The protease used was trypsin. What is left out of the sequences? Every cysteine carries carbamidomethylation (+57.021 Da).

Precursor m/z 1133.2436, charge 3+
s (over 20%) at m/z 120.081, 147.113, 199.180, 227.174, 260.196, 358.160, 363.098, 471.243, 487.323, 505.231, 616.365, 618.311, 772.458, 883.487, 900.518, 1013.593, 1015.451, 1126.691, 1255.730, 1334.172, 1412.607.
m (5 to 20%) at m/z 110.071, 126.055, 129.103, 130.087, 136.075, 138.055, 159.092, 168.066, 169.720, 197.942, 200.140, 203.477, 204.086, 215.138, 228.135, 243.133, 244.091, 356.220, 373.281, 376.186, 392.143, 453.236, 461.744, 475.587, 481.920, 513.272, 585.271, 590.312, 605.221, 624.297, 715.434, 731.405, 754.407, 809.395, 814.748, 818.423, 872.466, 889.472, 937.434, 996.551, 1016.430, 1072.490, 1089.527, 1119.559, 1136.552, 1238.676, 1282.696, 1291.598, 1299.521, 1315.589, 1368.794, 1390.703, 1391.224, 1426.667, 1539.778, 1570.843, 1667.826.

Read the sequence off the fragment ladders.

In neutral form, the 3+ precursor at m/z 1133.2436 has a mass of 3396.709 Da.

The y series is read from the C-terminus and starts from water plus a proton (19.018):
y1 147.113: +128.095 = K
y2 260.196: +113.083 = L/I
y3 373.281: +113.085 = L/I
y4 487.323: +114.042 = N
y5 616.365: +129.042 = E
y6 715.434: +99.069 = V
y7 772.458: +57.024 = G
y8 900.518: +128.060 = Q
y9 1013.593: +113.075 = L/I
y10 1126.691: +113.098 = L/I
y11 1255.730: +129.039 = E
y12 1368.794: +113.064 = L/I
y14 1570.843: +202.049 = maybe D + S; order not shown
From: last y ion; to: whole peptide (MH+); difference: 1826.87 = unidentified residues

b series, N-terminal residue first, counted from a proton (1.007):
b2 227.174: +226.167 = a mass that would fit L/I + L/I
b3 356.220: +129.046 = E
b4 471.243: +115.023 = D
b5 618.311: +147.068 = F
b6 731.405: +113.094 = L/I
b7 818.423: +87.018 = S
b 1426.667: +608.244 = unidentified residues
b 1667.826: +241.159 = maybe L/I + Q; order not shown

b 1667.826 plus y 1570.843 differs from the neutral mass plus two protons by 160.05 = C(+57.02)

Result: [226.167 Da]EDFLS[608.244 Da][241.159 Da]C[202.049 Da]LELLQGVENLLK, incomplete where a mass is shown. Mass does not tell L from I, so L stands for either.

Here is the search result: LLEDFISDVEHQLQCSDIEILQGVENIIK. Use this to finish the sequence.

Gap 226.167 -> LL (226.168)
Gap 608.244 -> DVEHQ (608.255)
Gap 241.159 -> LQ (241.143)
Gap 202.049 -> SD (202.059)
Peptide mass: 3396.712 Da (calculated).

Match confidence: confident, 99%
Peaks accounted for: y1 +K at 147.113, y2 +I at 260.196, y3 +I at 373.281, y4 +N at 487.323, y5 +E at 616.365, y6 +V at 715.434, y7 +G at 772.458, y8 +Q at 900.518, y9 +L at 1013.593, y10 +I at 1126.691, y11 +E at 1255.730, y12 +I at 1368.794, y14 +SD at 1570.843, y23^2 at 1334.172, y24^2 +I at 1390.703, b2 +LL at 227.174, b3 +E at 356.220, b4 +D at 471.243, b5 +F at 618.311, b6 +I at 731.405, b7 +S at 818.423, b12 at 1426.667, b13 +L at 1539.778, b14 +Q at 1667.826, b17^2 +CSD at 1015.451, y1-H2O at 129.103, y1-NH3 at 130.087, y8-NH3 at 883.487, y11-NH3 at 1238.676, b4-H2O at 453.236, a2 at 199.180, internal NI-CO at 200.140, internal LE-CO at 215.138, internal NI at 228.135, internal LE at 243.133, internal EN at 244.091, internal LED at 358.160, internal CSD at 363.098, internal DFI at 376.186, internal EDF at 392.143, internal LEDF at 505.231, Imm-H at 110.071, Imm-F at 120.081